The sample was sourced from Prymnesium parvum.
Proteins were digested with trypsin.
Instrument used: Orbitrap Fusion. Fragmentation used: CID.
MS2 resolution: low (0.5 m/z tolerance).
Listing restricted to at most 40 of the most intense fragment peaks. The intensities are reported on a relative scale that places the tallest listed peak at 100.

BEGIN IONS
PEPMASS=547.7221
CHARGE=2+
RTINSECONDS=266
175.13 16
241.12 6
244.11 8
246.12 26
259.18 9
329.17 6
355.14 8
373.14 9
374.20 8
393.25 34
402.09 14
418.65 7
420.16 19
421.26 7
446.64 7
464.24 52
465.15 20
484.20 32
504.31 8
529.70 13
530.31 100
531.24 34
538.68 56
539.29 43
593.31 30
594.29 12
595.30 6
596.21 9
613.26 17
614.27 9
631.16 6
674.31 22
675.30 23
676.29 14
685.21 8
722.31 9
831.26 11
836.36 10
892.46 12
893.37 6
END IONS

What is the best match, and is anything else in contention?
1. EENEEAM[+15.9949]AR - 99%

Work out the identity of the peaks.
175.13  y1
246.12  y2
393.25  y3
464.24  y4
593.31  y5
722.31  y6
836.36  y7
418.65  y7 2+
259.18  b2
373.14  b3
631.16  b5
241.12  b2-H2O
355.14  b3-H2O
484.20  b4-H2O
613.26  b5-H2O
685.21  b6-NH3
831.26  b7-H2O
674.31  a6
538.68  parent-H2O 2+
465.15  y4 iso1
594.29  y5 iso1
614.27  b5-H2O iso1